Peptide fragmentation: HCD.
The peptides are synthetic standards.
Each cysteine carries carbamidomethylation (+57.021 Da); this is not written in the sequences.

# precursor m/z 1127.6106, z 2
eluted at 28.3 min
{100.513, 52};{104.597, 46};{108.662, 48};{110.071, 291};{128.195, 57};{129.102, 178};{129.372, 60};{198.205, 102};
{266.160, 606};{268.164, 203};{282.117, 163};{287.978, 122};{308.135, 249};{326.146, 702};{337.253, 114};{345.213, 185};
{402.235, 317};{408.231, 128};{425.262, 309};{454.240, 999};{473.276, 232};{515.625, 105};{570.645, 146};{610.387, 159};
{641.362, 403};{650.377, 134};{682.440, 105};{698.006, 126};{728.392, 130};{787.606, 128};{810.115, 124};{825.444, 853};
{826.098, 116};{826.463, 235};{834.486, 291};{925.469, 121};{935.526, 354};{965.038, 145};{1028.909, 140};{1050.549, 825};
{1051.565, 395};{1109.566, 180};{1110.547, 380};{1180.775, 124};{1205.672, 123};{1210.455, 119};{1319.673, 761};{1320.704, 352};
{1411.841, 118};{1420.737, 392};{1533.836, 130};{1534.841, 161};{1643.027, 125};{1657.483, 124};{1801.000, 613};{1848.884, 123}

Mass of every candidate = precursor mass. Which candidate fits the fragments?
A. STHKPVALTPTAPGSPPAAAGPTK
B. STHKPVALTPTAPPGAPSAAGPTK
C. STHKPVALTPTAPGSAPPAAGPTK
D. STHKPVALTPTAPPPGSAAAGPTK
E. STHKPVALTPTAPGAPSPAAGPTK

The answer is STHKPVALTPTAPGAPSPAAGPTK, option E. Count the b and y ions that match: 13 for A, 14 for B, 14 for C, 13 for D and 16 for E.

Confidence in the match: 99%
What each peak is:
110.07 → imm(H)
129.10 → y1-H2O
266.16 → HK internal
268.16 → PVA internal
308.14 → b3-H2O
326.15 → b3
345.21 → y3
402.24 → y4
454.24 → b4
473.28 → y5
641.36 → y7
728.39 → y8
825.44 → y9
834.49 → b8
935.53 → b9
965.04 → y21++
1050.55 → y12
1319.67 → y15
1420.74 → y16
1533.84 → y17
1534.84 → y17 M+1
1801.00 → y20